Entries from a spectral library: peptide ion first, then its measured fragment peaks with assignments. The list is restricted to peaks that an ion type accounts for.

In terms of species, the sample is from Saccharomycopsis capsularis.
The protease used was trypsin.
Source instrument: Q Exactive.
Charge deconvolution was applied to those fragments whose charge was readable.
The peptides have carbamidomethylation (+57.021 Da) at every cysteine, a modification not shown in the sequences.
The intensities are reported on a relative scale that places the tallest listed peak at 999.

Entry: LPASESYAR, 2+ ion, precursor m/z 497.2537
136.075 34 = imm(Y)
141.102 445 = int PA-CO
159.077 21 = int AS
169.097 233 = int PA
175.118 86 = y_1+
183.148 196 = a_2+
211.144 132 = b_2+
217.083 44 = int SE
229.128 19 = y_2-NH3+
238.117 24 = int PAS-H2O
256.128 46 = int PAS
409.214 21 = y_3+
625.287 103 = y_5+
694.315 19 = y_6-H2O+
712.324 782 = y_6+
765.346 52 = y_7-H2O+
783.360 901 = y_7+
862.404 175 = y_8-H2O+
880.412 999 = y_8+
How sure: high, 99%

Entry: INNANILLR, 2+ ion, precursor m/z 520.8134
112.087 43 = imm(R-NH3)
158.092 112 = y_1-NH3+
175.119 544 = y_1+
200.139 288 = a_2+
211.107 234 = b_2-NH3+
228.134 533 = b_2+
271.176 80 = y_2-NH3+
288.203 232 = y_2+
300.128 220 = int NNA
325.151 70 = b_3-NH3+
342.177 70 = b_3+
396.187 58 = b_4-NH3+
401.286 403 = y_3+
413.214 56 = b_4+
514.371 234 = y_4+
611.384 53 = y_5-NH3+
628.413 573 = y_5+
699.449 467 = y_6+
796.461 132 = y_7-NH3+
813.492 999 = y_7+
910.511 170 = y_8-NH3+
927.536 641 = y_8+
How sure: high, 99%